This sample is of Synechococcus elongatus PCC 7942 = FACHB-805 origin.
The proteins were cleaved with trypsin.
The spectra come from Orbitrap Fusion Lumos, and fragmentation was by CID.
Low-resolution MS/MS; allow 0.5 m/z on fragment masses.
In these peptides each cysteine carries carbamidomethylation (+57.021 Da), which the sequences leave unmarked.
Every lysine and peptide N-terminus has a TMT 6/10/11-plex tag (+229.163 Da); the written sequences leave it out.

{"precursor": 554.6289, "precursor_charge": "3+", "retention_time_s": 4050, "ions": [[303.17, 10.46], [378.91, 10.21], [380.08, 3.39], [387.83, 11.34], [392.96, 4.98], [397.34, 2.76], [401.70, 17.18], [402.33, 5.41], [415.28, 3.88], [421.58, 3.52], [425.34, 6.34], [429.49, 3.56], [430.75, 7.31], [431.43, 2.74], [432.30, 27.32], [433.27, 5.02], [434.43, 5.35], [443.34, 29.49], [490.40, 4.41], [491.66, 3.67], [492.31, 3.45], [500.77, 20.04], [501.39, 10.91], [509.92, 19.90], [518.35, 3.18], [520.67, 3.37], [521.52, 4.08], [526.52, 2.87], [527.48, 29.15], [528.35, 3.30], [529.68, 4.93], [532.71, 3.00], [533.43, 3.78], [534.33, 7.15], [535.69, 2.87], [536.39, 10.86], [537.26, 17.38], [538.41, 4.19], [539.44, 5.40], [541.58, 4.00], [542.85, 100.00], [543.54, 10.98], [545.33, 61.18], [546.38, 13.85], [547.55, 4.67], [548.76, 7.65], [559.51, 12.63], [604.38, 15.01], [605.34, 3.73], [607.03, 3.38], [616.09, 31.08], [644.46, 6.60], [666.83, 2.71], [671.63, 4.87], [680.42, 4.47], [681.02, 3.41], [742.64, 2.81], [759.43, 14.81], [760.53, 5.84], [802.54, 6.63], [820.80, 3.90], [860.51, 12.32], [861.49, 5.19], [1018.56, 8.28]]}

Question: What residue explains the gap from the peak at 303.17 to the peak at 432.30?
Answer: The gap comes to 129.13. The residue that fits is glutamate (E), residue mass 129.04.

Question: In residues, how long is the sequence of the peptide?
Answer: Peptide length = 12 residues.

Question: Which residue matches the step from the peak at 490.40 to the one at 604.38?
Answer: The match is asparagine (N): gap 113.98, residue mass 114.04.

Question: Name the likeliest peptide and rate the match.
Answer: LM(ox)NPTTDVLEQR, probability 99%

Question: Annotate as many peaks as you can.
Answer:
| m/z | ion |
|---|---|
| 545.33 | y4 |
| 616.09 | b9^2 |
| 443.34 | b6-H2O^2 |
| 432.30 | y3 |
| 500.77 | b7-H2O^2 |
| 509.92 | b7^2 |
| 604.38 | b3 |
| 759.43 | y6 |
| 546.38 | y4+i |
| 559.51 | b8^2 |
| 860.51 | y7 |
| 303.17 | y2 |
| 1018.56 | b7 |
| 430.75 | y7^2 |
| 802.54 | b5 |
| 644.46 | y5 |
| 760.53 | y6+i |
| 861.49 | y7+i |
| 433.27 | y3+i |
| 680.42 | b10^2 |
| 490.40 | b2 |
| 415.28 | y3-NH3 |
| 605.34 | b3+i |

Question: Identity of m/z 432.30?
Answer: The peak at m/z 432.30 comes from y3, that is, the last 3 residues (EQR), charge 1+.

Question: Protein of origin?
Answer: O-acetylhomoserine/O-acetylserine sulfhydrylase (Synpcc7942_0370, Q31RB7), residues 57 to 68.